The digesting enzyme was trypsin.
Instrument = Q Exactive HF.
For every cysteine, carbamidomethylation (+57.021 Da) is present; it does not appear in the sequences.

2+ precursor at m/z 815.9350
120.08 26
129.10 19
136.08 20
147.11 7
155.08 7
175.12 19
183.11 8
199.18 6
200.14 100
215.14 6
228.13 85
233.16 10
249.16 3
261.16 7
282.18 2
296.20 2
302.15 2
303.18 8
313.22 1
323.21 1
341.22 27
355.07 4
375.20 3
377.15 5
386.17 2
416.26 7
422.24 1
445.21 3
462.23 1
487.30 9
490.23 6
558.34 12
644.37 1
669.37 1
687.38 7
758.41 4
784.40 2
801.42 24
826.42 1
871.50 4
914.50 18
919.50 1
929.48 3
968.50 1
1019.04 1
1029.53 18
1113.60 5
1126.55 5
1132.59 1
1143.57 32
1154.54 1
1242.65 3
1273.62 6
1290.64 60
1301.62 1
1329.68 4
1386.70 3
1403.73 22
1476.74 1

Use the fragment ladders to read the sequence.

From precursor m/z 815.9350 and charge 2+, the neutral mass comes to 1629.855 Da.

y fragments, read from the C-terminus, starting with one water and one proton (19.018):
y1 175.12: +156.10 = R
y2 303.18: +128.06 = Q
y3 416.26: +113.08 = L/I
y4 487.30: +71.04 = A
y5 558.34: +71.04 = A
y6 687.38: +129.04 = E
y7 801.42: +114.04 = N
y8 914.50: +113.08 = L/I
y9 1029.53: +115.03 = D
y10 1143.57: +114.04 = N
y11 1290.64: +147.07 = F
y12 1403.73: +113.09 = L/I
Taking the last y ion from MH+ leaves 227.13 = a gap (could be A + R, or L/I + N, or Q + V, in either order)

b series, read from the N-terminus, starting from a proton (1.007):
b2 228.13: +227.12 = a gap (could be A + R, or L/I + N, or Q + V, in either order)
b3 341.22: +113.09 = L/I

Reading, N- to C-terminus: [gap 227.12]LFNDLNEAALQR (unresolved stretches are given as masses). I and L are not distinguished.

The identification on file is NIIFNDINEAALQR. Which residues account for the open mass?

227.12 = NI (calculated 227.127)
Whole peptide: calculated 1629.847 Da, measured 1629.855.

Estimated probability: 0.99
Matched peaks: 200.14 [a2]; 228.13 [b2]; 1290.64 [y11]; 1143.57 [y10]; 341.22 [b3]; 120.08 [F immonium]; 801.42 [y7]; 1403.73 [y12]; 175.12 [y1]; 914.50 [y8]; 1029.53 [y9]; 558.34 [y5]; 233.16 [int IF-CO]; 487.30 [y4]; 303.18 [y2]; 416.26 [y3]; 261.16 [int IF]; 687.38 [y6]; 1273.62 [y11-NH3]; 490.23 [int IFND]; 377.15 [int FND]; 1126.55 [b10-H2O]; 1386.70 [y12-NH3]; 375.20 [int IFN]; 784.40 [y7-NH3]; 386.17 [int NEAA]; 323.21 [b3-H2O]; 313.22 [a3]; 669.37 [y6-H2O]